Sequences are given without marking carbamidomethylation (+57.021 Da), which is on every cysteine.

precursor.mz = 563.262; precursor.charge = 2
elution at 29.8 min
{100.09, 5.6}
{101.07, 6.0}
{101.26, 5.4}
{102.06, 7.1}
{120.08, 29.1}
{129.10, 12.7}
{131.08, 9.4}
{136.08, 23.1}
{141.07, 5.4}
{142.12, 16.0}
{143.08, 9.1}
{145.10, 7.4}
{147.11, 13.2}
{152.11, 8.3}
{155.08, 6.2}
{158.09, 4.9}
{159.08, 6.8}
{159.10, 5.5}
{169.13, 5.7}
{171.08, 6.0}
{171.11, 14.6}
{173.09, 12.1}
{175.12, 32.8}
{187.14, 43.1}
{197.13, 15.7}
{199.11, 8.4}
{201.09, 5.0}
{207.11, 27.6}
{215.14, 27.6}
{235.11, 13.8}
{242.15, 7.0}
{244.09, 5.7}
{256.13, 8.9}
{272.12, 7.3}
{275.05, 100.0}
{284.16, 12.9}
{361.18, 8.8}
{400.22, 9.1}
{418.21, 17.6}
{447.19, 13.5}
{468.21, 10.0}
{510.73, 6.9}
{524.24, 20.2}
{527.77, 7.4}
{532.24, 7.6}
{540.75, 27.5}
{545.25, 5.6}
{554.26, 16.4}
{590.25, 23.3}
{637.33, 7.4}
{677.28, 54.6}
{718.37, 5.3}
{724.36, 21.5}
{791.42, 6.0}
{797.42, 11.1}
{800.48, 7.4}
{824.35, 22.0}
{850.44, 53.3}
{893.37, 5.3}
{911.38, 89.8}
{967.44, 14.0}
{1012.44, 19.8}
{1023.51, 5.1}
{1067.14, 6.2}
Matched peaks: 175.12: y1 | 418.21: y3 | 590.25: y5 | 677.28: y6 | 824.35: y7 | 911.38: y8 | 1012.44: y9 | 215.14: b2 | 158.09: y1-NH3 | 893.37: y8-H2O | 447.19: y8-H2O(2+) | 197.13: b2-H2O | 284.16: b3-H2O | 187.14: a2 | 554.26: precursor-H2O(2+) | 207.11: int(SF-CO) | 235.11: int(SF) | 244.09: int(DQ) | 101.07: imm(Q) | 120.08: imm(F)
Ranking:
1) LTSFSGDQDR	very high
Modified residues: none | Calculated mass: 1124.5098 Da | Explained intensity: 46% | Bond coverage: 7 of 9 | Observed mass: 1124.509 Da

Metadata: Source species: Marchantia polymorpha. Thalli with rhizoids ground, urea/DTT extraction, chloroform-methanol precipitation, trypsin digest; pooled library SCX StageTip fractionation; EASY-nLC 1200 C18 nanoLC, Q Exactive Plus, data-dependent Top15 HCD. Sample conditions: run type: fraction series; material: thallus with rhizoids; pooled conditions: Tak-1, Tak-2, Mpfer-1, Mpmri-1; extract: strong cation exchange fractionation; fraction: SCX fraction 6. Enzyme used for proteolysis: trypsin. MS/MS on Q Exactive Plus, fragmentation by HCD.